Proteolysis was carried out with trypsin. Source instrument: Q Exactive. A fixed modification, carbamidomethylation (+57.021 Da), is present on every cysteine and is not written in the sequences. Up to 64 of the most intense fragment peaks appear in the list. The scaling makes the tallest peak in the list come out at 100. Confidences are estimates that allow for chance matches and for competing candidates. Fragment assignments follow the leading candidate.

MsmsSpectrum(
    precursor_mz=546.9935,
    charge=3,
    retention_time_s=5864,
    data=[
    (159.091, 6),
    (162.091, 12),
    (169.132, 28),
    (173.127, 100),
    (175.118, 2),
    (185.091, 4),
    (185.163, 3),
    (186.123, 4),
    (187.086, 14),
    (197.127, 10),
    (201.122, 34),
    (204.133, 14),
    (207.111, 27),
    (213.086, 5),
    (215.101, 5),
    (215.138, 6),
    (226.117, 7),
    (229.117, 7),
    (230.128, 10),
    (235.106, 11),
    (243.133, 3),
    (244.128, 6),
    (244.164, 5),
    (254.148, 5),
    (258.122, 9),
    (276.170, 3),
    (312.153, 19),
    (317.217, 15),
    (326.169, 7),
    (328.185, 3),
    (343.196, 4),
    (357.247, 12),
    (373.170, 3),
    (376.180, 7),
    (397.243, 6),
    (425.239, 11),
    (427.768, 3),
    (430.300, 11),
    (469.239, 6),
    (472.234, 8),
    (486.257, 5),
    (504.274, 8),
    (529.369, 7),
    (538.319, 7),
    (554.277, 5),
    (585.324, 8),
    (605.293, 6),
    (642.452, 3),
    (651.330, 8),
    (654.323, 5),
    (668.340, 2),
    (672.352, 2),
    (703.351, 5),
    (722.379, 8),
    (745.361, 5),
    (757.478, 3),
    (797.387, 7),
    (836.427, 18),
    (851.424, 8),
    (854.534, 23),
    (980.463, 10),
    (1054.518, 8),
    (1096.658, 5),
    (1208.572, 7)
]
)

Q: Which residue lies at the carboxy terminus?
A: Lysine (K).

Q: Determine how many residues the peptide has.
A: The peptide is 15 residues long.

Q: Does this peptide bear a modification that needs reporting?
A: No, none.

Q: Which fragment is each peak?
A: a2 = 173.127, y2-H2O = 186.123, b2 = 201.122, y2 = 204.133, y3 = 317.217, internal LPD = 326.169, internal DLV = 328.185, internal VDK = 343.196, internal DKE = 373.170, internal PDLV = 425.239, y8++ = 427.768, y4 = 430.300, internal DKEL = 486.257, y5 = 529.369, internal PDLVI = 538.319, y6 = 642.452, b6 = 672.352, y7 = 757.478, y8 = 854.534, y10 = 1096.658

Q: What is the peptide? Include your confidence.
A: TVVDKELPDLVILGK, 0.99

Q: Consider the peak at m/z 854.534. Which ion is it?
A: The m/z 854.534 peak is y8, meaning the last 8 residues (PDLVILGK), charge 1+.

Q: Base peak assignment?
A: The annotation at m/z 173.127 is a2, which stands for the first 2 residues (TV), charge 1+, minus CO.

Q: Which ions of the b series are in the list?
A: b2 and b6.